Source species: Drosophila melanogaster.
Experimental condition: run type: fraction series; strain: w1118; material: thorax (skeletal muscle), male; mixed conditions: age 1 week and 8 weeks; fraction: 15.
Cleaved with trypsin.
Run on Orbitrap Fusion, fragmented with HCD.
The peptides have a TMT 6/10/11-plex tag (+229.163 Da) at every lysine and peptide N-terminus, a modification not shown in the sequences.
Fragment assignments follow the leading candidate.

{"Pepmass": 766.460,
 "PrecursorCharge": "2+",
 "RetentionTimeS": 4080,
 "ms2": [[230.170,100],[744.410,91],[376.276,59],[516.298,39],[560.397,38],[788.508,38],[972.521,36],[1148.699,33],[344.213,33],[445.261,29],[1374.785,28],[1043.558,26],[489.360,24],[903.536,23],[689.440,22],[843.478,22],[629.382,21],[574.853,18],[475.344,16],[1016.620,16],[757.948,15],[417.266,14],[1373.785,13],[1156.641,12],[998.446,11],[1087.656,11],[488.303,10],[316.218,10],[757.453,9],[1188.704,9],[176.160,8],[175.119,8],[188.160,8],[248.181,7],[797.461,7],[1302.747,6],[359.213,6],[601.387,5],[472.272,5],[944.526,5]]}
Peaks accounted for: 230.170 is cleaved tag; 316.218 is a1; 344.213 is b1; 376.276 is y1; 417.266 is a2; 445.261 is b2; 488.303 is a3; 489.360 is y2; 516.298 is b3; 560.397 is y3; 601.387 is a4; 629.382 is b4; 689.440 is y4; 744.410 is b5; 757.453 is precursor-18^2; 757.948 is precursor-17^2; 788.508 is y5; 843.478 is b6; 903.536 is y6; 944.526 is a7; 972.521 is b7; 1016.620 is y7; 1043.558 is b8; 1087.656 is y8; 1156.641 is b9; 1188.704 is y9
Ranking:
* NTALDVEALK (confidence 99%)
Chemical formula: C62[13C]8H120N14[15N]2O21
Calculated mass: 1530.9023 Da
Share of listed intensity explained: 81%
Bonds covered: 9 of 9
Source protein: LP02760p (Syx8, Q6NP24)
Species: Drosophila melanogaster
Order taken from the database: none